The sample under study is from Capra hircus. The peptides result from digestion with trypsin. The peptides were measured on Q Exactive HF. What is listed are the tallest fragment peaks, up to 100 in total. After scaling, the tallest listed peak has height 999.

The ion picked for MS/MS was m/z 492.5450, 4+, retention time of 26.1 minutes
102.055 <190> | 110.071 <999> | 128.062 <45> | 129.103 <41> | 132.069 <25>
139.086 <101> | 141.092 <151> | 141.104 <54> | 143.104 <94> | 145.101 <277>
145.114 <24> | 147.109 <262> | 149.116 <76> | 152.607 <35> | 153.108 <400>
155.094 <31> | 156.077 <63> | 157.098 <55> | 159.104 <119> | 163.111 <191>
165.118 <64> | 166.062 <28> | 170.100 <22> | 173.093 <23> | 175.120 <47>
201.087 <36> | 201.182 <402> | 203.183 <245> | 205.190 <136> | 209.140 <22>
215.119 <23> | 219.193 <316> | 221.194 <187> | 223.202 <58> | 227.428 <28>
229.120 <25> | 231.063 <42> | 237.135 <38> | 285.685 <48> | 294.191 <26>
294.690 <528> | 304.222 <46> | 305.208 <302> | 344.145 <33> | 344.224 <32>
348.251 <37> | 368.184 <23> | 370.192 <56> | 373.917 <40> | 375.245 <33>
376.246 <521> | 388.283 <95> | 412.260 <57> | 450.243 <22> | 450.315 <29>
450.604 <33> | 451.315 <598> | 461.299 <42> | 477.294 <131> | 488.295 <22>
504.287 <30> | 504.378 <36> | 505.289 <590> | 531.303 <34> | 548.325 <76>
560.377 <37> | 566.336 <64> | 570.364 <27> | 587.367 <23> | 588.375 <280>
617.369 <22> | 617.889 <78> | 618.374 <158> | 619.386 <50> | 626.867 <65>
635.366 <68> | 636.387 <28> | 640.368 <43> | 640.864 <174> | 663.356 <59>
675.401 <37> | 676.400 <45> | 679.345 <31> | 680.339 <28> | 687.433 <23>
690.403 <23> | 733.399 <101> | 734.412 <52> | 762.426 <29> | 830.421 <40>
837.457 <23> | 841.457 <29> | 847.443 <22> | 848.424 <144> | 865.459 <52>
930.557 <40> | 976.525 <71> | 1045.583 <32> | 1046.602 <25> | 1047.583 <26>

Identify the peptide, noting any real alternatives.
1) (+304.21)-AELN(+0.98)DK(+304.21)VHK(+304.21) | 99%

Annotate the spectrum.
102.055 is imm(E) | 110.071 is imm(H) | 209.140 is VH-CO internal | 237.135 is VH internal | 294.690 is y2 2+ | 305.208 is intact tag | 344.145 is LN(+0.98)D internal | 344.224 is y3 2+ | 348.251 is a1 | 373.917 is y4 3+ | 376.246 is b1 | 412.260 is y5 3+ | 450.604 is y6 3+ | 451.315 is y1 | 477.294 is a2 | 488.295 is y7 3+ | 505.289 is b2 | 531.303 is y8 3+ | 560.377 is y4 2+ | 570.364 is y2-H2O | 588.375 is y2 | 617.889 is y5 2+ | 618.374 is b3 | 640.864 is b6 2+ | 663.356 is N(+0.98)DK(+304.21) internal | 675.401 is y6 2+ | 687.433 is y3 | 690.403 is b7 2+ | 733.399 is b4 | 762.426 is N(+0.98)DK(+304.21)V internal | 830.421 is b5-H2O | 848.424 is b5

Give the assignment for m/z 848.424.
The identity of the m/z 848.424 peak is b5: the first 5 residues (AELND), charge 1+.